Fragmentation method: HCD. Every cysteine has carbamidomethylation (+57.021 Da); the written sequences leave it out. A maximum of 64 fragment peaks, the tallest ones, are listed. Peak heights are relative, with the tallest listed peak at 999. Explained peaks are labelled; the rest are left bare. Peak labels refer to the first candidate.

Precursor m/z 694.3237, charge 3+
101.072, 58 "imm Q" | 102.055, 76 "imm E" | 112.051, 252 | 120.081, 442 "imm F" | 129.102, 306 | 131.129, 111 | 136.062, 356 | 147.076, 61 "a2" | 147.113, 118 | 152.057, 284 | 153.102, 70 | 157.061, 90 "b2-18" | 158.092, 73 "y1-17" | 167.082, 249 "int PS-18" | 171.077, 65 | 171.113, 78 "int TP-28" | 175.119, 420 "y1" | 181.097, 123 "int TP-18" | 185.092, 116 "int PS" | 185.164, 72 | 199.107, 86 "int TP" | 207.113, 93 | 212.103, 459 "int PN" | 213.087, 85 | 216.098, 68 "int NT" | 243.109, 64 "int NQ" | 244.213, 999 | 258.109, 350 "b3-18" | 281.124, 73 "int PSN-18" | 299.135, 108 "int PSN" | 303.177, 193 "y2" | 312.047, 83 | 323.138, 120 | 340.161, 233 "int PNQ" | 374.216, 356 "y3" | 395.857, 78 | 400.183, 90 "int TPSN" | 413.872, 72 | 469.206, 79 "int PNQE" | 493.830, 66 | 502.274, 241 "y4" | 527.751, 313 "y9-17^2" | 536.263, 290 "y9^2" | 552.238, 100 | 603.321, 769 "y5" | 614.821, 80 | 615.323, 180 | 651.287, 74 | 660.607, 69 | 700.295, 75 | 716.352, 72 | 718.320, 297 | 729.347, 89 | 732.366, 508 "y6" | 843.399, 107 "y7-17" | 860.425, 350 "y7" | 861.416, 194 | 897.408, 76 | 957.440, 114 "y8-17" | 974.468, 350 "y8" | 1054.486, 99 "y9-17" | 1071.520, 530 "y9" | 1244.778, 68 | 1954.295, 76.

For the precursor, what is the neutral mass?
It is 2079.949 Da, since (m/z − 1.00728) × 3 gives that value.

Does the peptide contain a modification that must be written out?
No reportable modification.

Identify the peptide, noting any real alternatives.
- SSTPSNTSFTPNQETQAQR (prob. 99%)

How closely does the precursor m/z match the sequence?
The deviation from the calculated m/z of 694.3225 is +1.7 ppm.